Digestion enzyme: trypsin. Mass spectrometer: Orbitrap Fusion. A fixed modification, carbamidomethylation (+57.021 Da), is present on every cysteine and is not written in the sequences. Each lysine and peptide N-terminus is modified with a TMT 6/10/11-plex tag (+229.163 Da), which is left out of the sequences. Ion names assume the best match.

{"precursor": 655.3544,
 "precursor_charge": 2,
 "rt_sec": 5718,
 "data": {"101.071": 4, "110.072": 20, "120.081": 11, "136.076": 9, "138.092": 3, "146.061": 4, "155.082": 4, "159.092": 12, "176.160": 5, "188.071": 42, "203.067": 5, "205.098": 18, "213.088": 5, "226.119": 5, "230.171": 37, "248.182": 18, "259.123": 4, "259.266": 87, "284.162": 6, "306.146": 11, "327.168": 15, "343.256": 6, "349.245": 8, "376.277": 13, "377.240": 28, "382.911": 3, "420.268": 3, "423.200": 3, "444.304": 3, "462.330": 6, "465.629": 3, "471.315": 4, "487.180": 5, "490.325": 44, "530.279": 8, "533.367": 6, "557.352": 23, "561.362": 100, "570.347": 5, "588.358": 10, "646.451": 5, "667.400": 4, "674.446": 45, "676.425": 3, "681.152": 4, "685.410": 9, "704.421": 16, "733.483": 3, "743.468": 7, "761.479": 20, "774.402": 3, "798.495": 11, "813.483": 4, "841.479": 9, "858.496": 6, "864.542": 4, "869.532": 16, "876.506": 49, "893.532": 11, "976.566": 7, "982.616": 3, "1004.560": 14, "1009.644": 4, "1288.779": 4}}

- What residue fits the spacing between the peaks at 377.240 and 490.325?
  Observed difference: 113.085. Matching residue: leucine or isoleucine (L/I). Residue mass: 113.084.

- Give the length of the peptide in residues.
  The peptide has 9 residues.

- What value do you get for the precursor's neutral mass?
  Evaluating 2 × (m/z − 1.00728) gives 1308.694 Da.

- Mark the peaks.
  205.098 y1 +W
306.146 y2 +T
377.240 b1 +F
490.325 b2 +L
561.362 b3 +A
674.446 b4 +L
761.479 b5 +S
876.506 b6 +D
1004.560 b7 +Q
743.468 b5-18
858.496 b6-18
349.245 a1
462.330 a2
533.367 a3
646.451 a4
733.483 a5
976.566 a7
203.067 int SD
101.071 Q immonium
120.081 F immonium
159.092 W immonium
230.171 intact tag

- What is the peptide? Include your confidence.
  FLALSDQTW, 0.99

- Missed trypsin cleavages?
  It has none.

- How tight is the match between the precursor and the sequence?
  The expected m/z is 655.3531, making the error +1.9 ppm.